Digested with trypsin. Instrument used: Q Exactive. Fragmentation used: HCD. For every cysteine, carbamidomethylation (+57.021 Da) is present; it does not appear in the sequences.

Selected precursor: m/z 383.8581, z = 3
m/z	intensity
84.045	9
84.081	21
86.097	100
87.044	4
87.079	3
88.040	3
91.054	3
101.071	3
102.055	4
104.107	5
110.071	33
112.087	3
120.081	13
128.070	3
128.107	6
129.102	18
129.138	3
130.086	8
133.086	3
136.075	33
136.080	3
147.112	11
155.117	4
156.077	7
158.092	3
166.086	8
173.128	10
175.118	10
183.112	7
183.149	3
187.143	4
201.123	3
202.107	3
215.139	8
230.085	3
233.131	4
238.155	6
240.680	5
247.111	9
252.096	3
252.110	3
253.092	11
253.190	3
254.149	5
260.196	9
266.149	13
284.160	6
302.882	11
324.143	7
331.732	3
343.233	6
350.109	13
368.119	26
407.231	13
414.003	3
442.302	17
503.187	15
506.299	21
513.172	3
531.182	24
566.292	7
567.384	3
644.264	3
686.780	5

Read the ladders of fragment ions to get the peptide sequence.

The uncharged mass of the precursor at m/z 383.8581 (3+) is 1148.552 Da.

y series, reading in from the C-terminus, initial value water plus a proton (19.018):
y1 147.112: +128.094 = K
y2 260.196: +113.084 = L/I
y3 407.231: +147.035 = M(+15.99)
y4 506.299: +99.068 = V
Difference between MH+ and the last y ion: 643.26 = a gap (residues unknown)

b series from the N-terminal end, starting value H+ (1.007):
b2 253.092: +252.085 = a gap that could be D + H
b3 368.119: +115.027 = D
b4 531.182: +163.063 = Y
b5 644.264: +113.082 = L/I

The steps fix {252.085}DYLVM[Oxidation]LK, where a mass stands for residues that they leave open. Mass does not tell L from I, so L stands for either.

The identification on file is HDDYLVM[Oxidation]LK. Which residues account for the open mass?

252.085 Da is HD, whose residues add up to 252.086.
The peptide's calculated mass is 1148.554 Da.

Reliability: 0.99
Interpreted peaks:
immonium K-NH3	84.081
immonium L/I	86.097
immonium D	88.040
immonium H	110.071
y1-H2O	129.102
y1-NH3	130.086
immonium Y	136.075
y1	147.112
int(VM[Oxidation])	247.111
b2	253.092
y2	260.196
y3-CH4SO	343.233
b3-H2O	350.109
b3	368.119
y3	407.231
y4-CH4SO	442.302
a4	503.187
y4	506.299
b4-H2O	513.172
b4	531.182
b5	644.264